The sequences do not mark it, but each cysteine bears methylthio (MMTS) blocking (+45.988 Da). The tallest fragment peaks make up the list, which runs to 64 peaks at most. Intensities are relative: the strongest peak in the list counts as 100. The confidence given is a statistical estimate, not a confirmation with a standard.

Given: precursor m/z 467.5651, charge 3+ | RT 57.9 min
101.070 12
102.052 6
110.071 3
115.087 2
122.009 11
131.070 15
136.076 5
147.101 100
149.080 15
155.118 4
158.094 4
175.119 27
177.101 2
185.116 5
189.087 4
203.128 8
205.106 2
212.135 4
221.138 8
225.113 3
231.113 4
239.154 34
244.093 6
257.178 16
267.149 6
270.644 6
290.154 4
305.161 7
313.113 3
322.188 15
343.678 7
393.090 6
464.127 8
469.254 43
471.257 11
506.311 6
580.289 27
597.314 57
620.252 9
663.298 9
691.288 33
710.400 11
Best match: KVNECALQFFR - almost certain
Modified residues: only the fixed ones; Elemental formula: C62H97N17O16S2; Share of listed intensity explained: 50%; Cleavages seen: 7 of 10; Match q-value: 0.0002; From protein: NADH dehydrogenase [ubiquinone] 1 alpha subcomplex subunit 8 (Ndufa8, A0AAD8FNK2); Position in protein: 62-72; Precursor neutral mass: 1399.673 Da; Residues whose order the peaks leave open: K1-E4
Peak identities: 101.070 [Q immonium], 158.094 [y1-NH3+], 175.119 [y1+], 244.093 [int NE], 305.161 [y2-NH3+], 322.188 [y2+], 393.090 [int NEC], 464.127 [int NECA], 469.254 [y3+], 471.257 [b4+], 580.289 [y4-NH3+], 597.314 [y4+], 620.252 [b5+], 663.298 [a6+], 691.288 [b6+], 710.400 [y5+]

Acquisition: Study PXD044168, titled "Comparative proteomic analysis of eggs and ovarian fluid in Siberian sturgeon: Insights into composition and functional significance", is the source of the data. Species of origin: Acipenser baerii. Peptides were generated by digestion with trypsin. The spectra were recorded on Orbitrap Exploris 480.